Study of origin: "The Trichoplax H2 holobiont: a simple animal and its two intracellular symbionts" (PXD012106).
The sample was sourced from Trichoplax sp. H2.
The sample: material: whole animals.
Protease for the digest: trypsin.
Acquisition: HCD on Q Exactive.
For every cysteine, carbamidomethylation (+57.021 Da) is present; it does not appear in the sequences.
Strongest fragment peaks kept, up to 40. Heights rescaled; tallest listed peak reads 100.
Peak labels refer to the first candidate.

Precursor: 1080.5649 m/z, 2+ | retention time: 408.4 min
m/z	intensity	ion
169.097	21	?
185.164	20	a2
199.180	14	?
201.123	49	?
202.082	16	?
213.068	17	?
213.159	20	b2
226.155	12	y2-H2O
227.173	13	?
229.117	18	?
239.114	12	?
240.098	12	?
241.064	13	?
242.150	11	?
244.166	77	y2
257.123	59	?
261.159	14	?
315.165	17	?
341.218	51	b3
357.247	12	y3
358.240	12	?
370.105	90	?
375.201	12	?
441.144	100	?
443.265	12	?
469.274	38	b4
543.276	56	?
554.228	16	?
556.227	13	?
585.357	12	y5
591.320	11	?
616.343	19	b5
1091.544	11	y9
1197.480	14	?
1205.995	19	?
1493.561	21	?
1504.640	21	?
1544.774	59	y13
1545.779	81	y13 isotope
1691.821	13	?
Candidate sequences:
1) VLQQFPDLQDYIDDILPK [90%]
PTMs: none
Chemical formula: C100H154N22O31
Explained intensity: 37%
Protein: PUA domain-containing protein (TRIADDRAFT_25864, B3RWP3)
Measured neutral mass: 2159.115 Da
Residues the ladder does not order: V1-L2, P6-Q9, D10-D13, D14-I15, P17-K18